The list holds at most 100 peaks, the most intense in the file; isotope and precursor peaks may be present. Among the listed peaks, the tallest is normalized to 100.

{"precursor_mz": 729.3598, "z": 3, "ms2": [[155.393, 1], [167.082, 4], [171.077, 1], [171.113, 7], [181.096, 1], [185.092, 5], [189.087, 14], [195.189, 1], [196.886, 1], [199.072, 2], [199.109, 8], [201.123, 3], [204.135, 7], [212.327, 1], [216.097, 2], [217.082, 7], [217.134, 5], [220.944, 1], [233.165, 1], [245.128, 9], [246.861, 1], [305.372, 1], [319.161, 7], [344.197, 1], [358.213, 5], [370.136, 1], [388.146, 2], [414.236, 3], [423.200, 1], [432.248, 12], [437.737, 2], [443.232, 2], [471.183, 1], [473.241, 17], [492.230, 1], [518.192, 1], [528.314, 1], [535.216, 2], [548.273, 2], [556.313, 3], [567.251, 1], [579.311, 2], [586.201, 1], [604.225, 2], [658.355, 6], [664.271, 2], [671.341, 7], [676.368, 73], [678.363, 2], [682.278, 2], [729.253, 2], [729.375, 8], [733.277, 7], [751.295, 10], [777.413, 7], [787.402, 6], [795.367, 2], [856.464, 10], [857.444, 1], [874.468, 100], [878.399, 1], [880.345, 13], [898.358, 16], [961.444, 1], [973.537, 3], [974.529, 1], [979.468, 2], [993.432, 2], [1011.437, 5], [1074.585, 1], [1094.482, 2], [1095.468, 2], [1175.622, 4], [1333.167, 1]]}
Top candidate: DTN(+0.98)GSQFFITTVPTPFLDGK
Confidence in the match: 75%
Lower-ranked matches: DTNGSQ(+0.98)FFITTVPTPFLDGK 20%
Positional isomers that this scan does not fully resolve.
Precursor neutral mass: 2185.058 Da
Annotated peaks for the leading candidate: 171.113: internal PT-28; 181.096: internal PT-18; 189.087: a(2); 199.072: b(2)-18; 199.109: internal PT; 201.123: internal TV; 204.135: y(2); 216.097: internal SQ; 217.082: b(2); 217.134: internal PF-28; 245.128: internal PF; 319.161: y(3); 358.213: internal PFL; 388.146: internal N(+0.98)GSQ; 414.236: y(4)-18; 423.200: internal QFF; 432.248: y(4); 437.737: y(8)^2; 443.232: internal PTPF; 473.241: internal PFLD; 556.313: internal PTPFL; 579.311: y(5); 604.225: b(6); 658.355: y(6)-18; 671.341: internal PTPFLD; 676.368: y(6); 733.277: b(7)-18; 751.295: b(7); 777.413: y(7); 856.464: y(8)-18; 857.444: y(8)-17; 874.468: y(8); 880.345: b(8)-18; 898.358: b(8); 973.537: y(9); 993.432: b(9)-18; 1011.437: b(9); 1074.585: y(10); 1094.482: b(10)-18; 1095.468: b(10)-17; 1175.622: y(11)

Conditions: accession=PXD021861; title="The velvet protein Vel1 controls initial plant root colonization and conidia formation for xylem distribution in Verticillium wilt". The biological material was derived from Verticillium dahliae JR2. Sample conditions: strain: JR2; material: mycelium; medium: potato dextrose medium; time: 72 h growth; extract: GFP-Trap affinity pull-down. Enzymatic digestion was performed using trypsin. MS used: Q Exactive HF. Fragment peaks have been charge-reduced to 1+ wherever their charge could be determined.